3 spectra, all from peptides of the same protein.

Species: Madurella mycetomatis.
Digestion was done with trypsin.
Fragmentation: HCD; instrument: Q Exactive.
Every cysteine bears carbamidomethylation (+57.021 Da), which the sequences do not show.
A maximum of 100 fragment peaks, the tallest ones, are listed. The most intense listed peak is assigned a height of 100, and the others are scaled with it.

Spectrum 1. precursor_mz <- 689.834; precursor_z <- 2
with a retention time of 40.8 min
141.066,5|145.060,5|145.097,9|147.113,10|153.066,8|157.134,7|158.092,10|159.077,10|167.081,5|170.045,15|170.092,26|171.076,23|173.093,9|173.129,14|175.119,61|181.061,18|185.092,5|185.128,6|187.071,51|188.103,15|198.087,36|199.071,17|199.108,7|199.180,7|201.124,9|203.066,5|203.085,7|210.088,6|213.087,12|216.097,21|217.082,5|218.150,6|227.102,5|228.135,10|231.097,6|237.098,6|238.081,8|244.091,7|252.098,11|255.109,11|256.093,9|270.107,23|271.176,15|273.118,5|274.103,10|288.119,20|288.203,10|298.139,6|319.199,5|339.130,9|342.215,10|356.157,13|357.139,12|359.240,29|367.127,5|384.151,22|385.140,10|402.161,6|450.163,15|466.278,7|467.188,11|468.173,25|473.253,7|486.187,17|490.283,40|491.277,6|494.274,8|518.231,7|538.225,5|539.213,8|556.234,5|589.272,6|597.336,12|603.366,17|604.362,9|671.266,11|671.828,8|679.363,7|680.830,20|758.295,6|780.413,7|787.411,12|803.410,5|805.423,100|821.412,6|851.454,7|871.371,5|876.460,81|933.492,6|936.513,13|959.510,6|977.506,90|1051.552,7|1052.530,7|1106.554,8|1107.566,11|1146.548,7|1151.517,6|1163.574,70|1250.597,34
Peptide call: QSGETADSLMALR [0.99]
What each peak is: 145.060 -> internal SG; 145.097 -> internal TA-CO; 157.134 -> internal AL-CO; 158.092 -> y1-NH3; 159.077 -> internal GE-CO; 173.093 -> internal TA; 173.129 -> internal SL-CO; 175.119 -> y1; 185.128 -> internal AL; 187.071 -> internal GE; 188.103 -> a2; 198.087 -> b2-H2O; 199.071 -> b2-NH3; 201.124 -> internal SL; 203.066 -> internal DS; 203.085 -> internal MA; 213.087 -> internal ET-H2O; 216.097 -> b2; 231.097 -> internal ET; 255.109 -> b3-H2O; 256.093 -> b3-NH3; 270.107 -> internal GET-H2O; 271.176 -> y2-NH3; 273.118 -> b3; 274.103 -> internal SGE; 288.119 -> internal GET; 288.203 -> y2; 342.215 -> y3-NH3; 359.240 -> y3; 384.151 -> b4-H2O; 385.140 -> b4-NH3; 402.161 -> b4; 473.253 -> y4-NH3; 486.187 -> b5-NH3; 490.283 -> y4; 556.234 -> b6-H2O; 603.366 -> y5; 671.266 -> b7-H2O; 680.830 -> parent-H2O++; 758.295 -> b8-H2O; 787.411 -> y7-H2O; 805.423 -> y7; 871.371 -> b9-H2O; 876.460 -> y8; 959.510 -> y9-H2O; 977.506 -> y9; 1106.554 -> y10; 1107.566 -> y10 isotope; 1146.548 -> y11-NH3; 1163.574 -> y11; 1250.597 -> y12

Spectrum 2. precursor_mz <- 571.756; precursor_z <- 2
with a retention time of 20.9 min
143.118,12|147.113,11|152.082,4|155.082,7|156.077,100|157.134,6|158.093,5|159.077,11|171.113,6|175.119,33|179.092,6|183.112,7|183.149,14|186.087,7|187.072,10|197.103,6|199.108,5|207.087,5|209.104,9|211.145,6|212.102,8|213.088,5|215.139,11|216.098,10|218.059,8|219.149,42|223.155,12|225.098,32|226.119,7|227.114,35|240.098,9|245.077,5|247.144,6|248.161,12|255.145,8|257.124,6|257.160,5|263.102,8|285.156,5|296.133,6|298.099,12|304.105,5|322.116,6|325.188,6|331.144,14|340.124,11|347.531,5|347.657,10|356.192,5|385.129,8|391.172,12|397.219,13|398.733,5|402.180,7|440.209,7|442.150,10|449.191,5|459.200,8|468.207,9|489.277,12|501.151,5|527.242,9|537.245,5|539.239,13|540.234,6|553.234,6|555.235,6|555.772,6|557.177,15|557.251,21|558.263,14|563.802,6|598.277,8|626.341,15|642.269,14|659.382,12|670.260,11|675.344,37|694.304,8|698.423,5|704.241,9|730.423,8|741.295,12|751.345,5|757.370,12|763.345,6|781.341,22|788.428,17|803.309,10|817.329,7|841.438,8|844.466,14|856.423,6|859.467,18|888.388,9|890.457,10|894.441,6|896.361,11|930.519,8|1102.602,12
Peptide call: VFDSHCGIAH [0.99]
What each peak is: 156.077 -> y1; 209.104 -> y2-H2O; 219.149 -> a2; 227.114 -> y2; 247.144 -> b2; 322.116 -> internal DSH-H2O; 331.144 -> internal CGI; 340.124 -> internal DSH; 347.657 -> y6++; 385.129 -> internal SHC; 391.172 -> y7++; 397.219 -> y4; 402.180 -> internal CGIA; 442.150 -> internal SHCG; 557.251 -> y5; 694.304 -> y6; 781.341 -> y7; 803.309 -> b7; 896.361 -> y8

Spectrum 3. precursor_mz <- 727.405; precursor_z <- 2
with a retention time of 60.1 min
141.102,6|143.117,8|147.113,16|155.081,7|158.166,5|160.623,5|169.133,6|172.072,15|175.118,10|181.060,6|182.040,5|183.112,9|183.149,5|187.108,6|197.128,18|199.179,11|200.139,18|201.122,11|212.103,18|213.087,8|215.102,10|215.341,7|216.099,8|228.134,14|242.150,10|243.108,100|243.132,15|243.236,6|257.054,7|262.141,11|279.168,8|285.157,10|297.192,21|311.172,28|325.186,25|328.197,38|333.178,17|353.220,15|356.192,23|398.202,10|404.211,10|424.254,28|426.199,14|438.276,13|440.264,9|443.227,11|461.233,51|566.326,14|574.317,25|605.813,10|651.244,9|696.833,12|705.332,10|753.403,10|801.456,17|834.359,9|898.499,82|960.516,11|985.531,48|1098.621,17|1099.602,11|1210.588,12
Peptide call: AGNLLSPGGLLGAADK [0.99]
What each peak is: 147.113 -> y1; 155.081 -> internal PG; 172.072 -> internal GN; 183.112 -> internal LS-H2O; 200.139 -> internal NL-CO; 201.122 -> internal LS; 212.103 -> internal PGG; 228.134 -> internal NL; 242.150 -> internal LGA; 243.108 -> b3; 262.141 -> y2; 285.157 -> internal GNL; 325.186 -> internal PGGL; 328.197 -> a4; 333.178 -> y3; 356.192 -> b4; 404.211 -> y4; 443.227 -> y5-H2O; 461.233 -> y5; 574.317 -> y6; 801.456 -> y9; 898.499 -> y10; 985.531 -> y11; 1098.621 -> y12

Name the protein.
glutamine--fructose-6-phosphate transaminase (isomerizing) (MMYC01_206303, A0A175VXW8).

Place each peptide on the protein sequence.
VFDSHCGIAH (76-85), AGNLLSPGGLLGAADK (239-254), QSGETADSLMALR (442-454).

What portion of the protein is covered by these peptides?
The protein has 702 residues and they cover 39 of them (6%).